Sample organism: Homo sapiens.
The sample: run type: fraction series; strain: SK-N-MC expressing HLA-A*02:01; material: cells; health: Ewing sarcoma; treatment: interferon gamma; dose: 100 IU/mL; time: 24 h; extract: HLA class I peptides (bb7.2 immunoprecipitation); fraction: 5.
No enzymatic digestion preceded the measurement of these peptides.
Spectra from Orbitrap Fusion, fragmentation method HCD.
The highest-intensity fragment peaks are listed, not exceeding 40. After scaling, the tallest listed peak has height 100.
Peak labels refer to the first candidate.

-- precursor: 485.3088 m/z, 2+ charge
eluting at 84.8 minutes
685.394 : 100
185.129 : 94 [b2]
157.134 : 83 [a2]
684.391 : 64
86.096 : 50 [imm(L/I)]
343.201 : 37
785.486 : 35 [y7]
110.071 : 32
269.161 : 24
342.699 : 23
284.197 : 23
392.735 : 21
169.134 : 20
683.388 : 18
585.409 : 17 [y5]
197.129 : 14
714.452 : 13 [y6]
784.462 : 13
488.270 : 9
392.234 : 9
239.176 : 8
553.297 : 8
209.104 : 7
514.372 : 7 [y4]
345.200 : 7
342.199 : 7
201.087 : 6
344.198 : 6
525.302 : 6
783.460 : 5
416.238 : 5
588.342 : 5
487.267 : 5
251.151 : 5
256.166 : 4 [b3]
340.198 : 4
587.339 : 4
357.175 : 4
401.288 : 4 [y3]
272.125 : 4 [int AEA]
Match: ALAEALRLL - near certain
Species: Homo sapiens